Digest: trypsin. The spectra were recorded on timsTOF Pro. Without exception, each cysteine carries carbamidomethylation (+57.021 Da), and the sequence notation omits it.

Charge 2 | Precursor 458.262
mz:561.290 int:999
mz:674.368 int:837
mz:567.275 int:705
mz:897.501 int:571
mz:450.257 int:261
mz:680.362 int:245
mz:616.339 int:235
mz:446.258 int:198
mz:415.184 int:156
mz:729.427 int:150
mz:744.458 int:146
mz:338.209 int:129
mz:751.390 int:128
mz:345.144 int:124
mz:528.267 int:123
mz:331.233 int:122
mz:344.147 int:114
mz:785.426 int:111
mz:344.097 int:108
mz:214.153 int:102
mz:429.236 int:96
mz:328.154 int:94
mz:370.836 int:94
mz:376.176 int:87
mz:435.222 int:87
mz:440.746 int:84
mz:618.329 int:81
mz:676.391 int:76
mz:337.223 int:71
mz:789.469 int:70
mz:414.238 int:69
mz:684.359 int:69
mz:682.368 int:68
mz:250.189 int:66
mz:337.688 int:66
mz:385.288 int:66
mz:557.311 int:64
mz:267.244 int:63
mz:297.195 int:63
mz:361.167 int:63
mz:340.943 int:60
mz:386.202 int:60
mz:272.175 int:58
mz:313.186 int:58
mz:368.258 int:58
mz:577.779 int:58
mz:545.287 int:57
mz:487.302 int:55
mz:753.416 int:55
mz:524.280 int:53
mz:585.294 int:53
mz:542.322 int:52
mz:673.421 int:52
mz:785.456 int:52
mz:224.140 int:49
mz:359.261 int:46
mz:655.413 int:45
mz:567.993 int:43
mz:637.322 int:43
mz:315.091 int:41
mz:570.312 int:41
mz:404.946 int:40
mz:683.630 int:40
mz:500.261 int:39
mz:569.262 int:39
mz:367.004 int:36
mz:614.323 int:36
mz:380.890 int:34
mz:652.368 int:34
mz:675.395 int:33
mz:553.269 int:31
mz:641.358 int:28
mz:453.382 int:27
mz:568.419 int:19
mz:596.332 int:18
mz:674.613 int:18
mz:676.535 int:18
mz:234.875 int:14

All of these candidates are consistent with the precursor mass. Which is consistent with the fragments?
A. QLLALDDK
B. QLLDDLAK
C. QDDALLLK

It is B, QLLDDLAK.

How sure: good, 95%
Explained peaks:
* 331.233 = y3 +LAK
* 446.258 = y4 +D
* 561.290 = y5 +D
* 674.368 = y6 +L
* 337.688 = y6^2+
* 585.294 = b5
* 429.236 = y4-NH3
* 224.140 = b2-H2O
* 337.223 = b3-H2O
* 338.209 = b3-NH3
* 567.275 = b5-H2O
* 680.362 = b6-H2O
* 751.390 = b7-H2O
* 214.153 = a2
* 344.147 = int LDD
* 415.184 = int DDLA